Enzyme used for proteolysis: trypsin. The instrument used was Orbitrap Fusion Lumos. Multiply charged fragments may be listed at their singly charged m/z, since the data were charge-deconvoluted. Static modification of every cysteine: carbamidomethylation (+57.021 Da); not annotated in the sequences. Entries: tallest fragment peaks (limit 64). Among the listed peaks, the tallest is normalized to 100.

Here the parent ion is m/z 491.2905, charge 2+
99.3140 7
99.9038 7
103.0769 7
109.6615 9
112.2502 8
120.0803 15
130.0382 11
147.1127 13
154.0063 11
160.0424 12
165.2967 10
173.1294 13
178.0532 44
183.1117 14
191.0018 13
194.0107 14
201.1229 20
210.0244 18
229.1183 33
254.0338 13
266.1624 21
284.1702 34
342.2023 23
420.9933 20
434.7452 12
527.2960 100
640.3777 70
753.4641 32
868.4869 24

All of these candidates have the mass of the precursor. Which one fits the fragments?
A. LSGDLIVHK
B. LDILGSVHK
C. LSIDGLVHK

LDILGSVHK, candidate B. Match counts for b and y ions: 5 for A, 9 for B and 5 for C.

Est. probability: 99%
Fragment ions: 147.1127 y1; 284.1702 y2; 527.2960 y5; 640.3777 y6; 753.4641 y7; 868.4869 y8; 434.7452 y8++; 229.1183 b2; 342.2023 b3; 266.1624 y2-H2O; 201.1229 a2